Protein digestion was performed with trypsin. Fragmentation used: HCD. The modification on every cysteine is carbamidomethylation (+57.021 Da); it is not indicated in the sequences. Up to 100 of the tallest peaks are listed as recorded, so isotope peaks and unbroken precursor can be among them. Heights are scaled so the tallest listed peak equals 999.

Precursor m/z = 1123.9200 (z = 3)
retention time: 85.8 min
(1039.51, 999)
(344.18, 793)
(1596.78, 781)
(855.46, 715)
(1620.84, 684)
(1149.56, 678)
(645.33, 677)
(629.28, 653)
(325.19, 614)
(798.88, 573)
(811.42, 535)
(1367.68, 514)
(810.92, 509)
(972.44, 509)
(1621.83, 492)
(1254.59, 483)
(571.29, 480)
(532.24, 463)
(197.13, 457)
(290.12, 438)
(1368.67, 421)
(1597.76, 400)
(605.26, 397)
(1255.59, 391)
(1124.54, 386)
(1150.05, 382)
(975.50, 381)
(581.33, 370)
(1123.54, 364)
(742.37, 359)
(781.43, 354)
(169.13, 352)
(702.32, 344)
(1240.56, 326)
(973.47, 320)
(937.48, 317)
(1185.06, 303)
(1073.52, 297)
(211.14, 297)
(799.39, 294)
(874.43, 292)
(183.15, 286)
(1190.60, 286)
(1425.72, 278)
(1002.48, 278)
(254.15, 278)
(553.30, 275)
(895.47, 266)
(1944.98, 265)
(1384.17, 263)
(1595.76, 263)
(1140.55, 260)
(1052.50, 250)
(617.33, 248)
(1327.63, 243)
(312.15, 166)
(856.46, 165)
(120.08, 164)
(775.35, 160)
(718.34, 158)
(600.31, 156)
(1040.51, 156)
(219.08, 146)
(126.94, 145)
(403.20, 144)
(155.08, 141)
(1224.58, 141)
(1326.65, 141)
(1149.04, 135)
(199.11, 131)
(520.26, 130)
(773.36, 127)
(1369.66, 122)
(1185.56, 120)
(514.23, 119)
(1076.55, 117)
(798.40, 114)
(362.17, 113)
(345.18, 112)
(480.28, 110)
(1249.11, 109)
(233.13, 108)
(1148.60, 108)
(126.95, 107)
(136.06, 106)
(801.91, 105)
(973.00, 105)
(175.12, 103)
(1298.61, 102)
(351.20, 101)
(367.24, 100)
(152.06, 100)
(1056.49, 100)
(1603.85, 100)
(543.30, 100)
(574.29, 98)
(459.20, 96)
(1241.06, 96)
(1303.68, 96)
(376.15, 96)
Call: AM[Oxidation]ALELPIPLTCVPLNPGVINTPM[Oxidation]LETTFGK
Posterior probability: 99%
Runners-up: nothing close
Molecular formula: C151H249N35O45S3; Calculated monoisotopic mass: 3368.7434 Da; Mass error: -1.5 ppm; Share of listed intensity explained: 45%; Bond coverage: 16 of 30; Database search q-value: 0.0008
Explained peaks:
- imm. F, 120.08
- b2-CH4SO, 155.08
- b2, 219.08
- PGV internal, 254.15
- b3, 290.12
- PLN internal, 325.19
- LET internal, 344.18
- LET internal iso1, 345.18
- y3, 351.20
- PGVI internal, 367.24
- b4, 403.20
- b5-H2O, 514.23
- y9++, 520.26
- b5, 532.24
- y5, 553.30
- PLTCV internal, 571.29
- b6-CH4SO, 581.33
- a6, 617.33
- b6, 645.33
- b7, 742.37
- y15-H2O++, 801.91
- y15++, 810.92
- y15++ iso1, 811.42
- b8, 855.46
- b8 iso1, 856.46
- y18++, 973.00
- y9, 1039.51
- y9 iso1, 1040.51
- y10-CH4SO, 1076.55
- y10, 1140.55
- y11-CH4SO, 1190.60
- y11, 1254.59
- y11 iso1, 1255.59
- y12-CH4SO, 1303.68
- b12, 1326.65
- y12, 1367.68
- b13, 1425.72
- y15, 1620.84
- y18, 1944.98